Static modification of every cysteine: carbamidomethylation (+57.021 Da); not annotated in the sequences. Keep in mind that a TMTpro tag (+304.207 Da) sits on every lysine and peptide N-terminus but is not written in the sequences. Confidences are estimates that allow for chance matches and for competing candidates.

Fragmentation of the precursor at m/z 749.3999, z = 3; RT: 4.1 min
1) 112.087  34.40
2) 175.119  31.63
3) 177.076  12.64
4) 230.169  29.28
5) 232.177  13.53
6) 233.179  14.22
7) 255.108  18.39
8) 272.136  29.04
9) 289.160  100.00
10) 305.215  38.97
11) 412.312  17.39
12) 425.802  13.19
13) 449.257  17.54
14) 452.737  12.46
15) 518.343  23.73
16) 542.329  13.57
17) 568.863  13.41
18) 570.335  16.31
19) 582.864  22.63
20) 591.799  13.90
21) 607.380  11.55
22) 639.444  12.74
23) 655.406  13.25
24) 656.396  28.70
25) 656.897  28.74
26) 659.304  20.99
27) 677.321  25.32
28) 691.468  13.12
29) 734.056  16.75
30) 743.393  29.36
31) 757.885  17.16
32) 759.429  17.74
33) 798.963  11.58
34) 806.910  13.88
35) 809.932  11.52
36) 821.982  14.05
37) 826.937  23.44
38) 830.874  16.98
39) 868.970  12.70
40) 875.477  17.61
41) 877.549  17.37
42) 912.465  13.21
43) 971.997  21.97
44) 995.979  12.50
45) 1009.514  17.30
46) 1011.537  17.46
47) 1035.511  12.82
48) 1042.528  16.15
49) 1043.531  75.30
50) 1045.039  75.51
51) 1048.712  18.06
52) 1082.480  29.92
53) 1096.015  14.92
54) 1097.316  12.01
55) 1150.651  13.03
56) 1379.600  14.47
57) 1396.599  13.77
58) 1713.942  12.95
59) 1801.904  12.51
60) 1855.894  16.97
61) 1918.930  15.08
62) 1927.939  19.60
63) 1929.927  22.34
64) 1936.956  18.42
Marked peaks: imm(R-NH3) at 112.087; y1 at 175.119; y2-NH3 at 272.136; y2 at 289.160; cleaved tag at 305.215; b2++ at 425.802; b4++ at 518.343; b5++ at 582.864; b6++ at 656.396; b6++ isotope at 656.897; y6-H2O at 659.304; y6 at 677.321; parent-H2O+++ at 743.393; y9 at 1082.480; y12 at 1396.599
Possible identities:
#1 KLGQEFEETTADNR, near certain
Modified residues: only the fixed ones | Calculated monoisotopic mass: 2245.1836 Da | Precursor mass error: -2.5 ppm | Explained intensity: 35% | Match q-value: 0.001 | Protein match: Myelin P2 protein (PMP2, P02689) | Position in protein: 66-79 | Protein's organism: Homo sapiens | Observed mass: 2245.178 Da | Cleavage: one end was not made by the enzyme | Residues whose order the peaks leave open: K1-L2, G3-Q4, T9-D12

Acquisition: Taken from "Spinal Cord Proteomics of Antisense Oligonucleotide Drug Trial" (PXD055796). Organism: Homo sapiens. Sample conditions: run type: fraction series; material: spinal cord tissue; extract: high-pH reversed-phase peptide fraction; fraction: 60. Digestion protease: trypsin. MS2 spectra: HCD, acquired on Orbitrap Astral.